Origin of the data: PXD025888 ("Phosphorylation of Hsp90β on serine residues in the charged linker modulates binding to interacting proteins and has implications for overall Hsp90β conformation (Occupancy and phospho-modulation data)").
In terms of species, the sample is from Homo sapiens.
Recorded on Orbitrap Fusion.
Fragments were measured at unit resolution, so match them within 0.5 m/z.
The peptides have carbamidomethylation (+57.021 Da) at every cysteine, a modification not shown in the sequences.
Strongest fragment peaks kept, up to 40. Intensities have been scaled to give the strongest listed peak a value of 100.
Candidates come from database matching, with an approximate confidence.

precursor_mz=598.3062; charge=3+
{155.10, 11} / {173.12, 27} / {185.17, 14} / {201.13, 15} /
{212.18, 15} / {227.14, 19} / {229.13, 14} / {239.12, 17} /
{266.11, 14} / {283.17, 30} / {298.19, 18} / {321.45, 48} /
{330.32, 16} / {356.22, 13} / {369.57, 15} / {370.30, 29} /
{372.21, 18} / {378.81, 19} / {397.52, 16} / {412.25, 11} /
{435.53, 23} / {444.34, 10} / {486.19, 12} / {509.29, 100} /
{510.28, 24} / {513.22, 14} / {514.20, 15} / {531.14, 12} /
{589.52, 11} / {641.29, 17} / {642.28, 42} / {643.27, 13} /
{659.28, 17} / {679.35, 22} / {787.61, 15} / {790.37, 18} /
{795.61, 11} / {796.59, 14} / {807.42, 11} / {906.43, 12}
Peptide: QQHHQPMVQGIPEAGK[Label:13C(6)15N(2)]
ID confidence: almost certain
Calculated mass: 1791.8930 Da; Explained intensity: 53%; Backbone bonds with an ion: 11 of 15; Protein match: Protein unc-13 homolog D (UNC13D, Q70J99); Protein positions: 474-489; Precursor neutral mass: 1791.897 Da; Residues the ladder does not order: Q1-H4, G10-I11
Peak assignments: 509.29: y5 | 283.17: y3 | 510.28: y5 isotope | 679.35: y7 | 378.81: b6 2+ | 790.37: y8-NH3 | 239.12: b2-H2O | 659.28: b5 | 641.29: b5-H2O | 330.32: b5 2+ | 514.20: b4-NH3 | 212.18: y2 | 229.13: a2 | 513.22: b4-H2O or y14 3+ | 266.11: y3-NH3 or b4 2+ | 531.14: b4 | 906.43: y9 | 412.25: y4 | 807.42: y8 | 155.10: y1 | 444.34: b7 2+